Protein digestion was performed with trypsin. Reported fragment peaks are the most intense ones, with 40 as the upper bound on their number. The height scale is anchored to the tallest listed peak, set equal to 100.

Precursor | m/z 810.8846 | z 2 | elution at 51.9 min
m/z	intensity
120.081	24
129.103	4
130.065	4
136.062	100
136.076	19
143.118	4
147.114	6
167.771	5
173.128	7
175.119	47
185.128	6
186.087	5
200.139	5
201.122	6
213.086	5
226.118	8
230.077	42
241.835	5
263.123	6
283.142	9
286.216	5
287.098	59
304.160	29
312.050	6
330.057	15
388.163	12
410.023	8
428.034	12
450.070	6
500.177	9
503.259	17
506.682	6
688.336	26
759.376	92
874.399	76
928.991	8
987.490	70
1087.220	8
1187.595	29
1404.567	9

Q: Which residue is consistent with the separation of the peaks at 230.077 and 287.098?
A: Spacing 57.021 -> glycine (G), residue mass 57.021.

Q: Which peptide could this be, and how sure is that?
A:
1. DNGFTVLDAGQVNDR - 99%

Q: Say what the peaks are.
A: Imm-F at 120.08 | internal TV-CO at 173.13 | y1 at 175.12 | internal GQ at 186.09 | internal TV at 201.12 | b2 at 230.08 | b3 at 287.10 | y4 at 503.26 | y6 at 688.34 | y7 at 759.38 | y8 at 874.40 | y9 at 987.49 | y11 at 1187.60

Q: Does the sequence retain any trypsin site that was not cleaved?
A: No missed sites.

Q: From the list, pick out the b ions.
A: b2 and b3.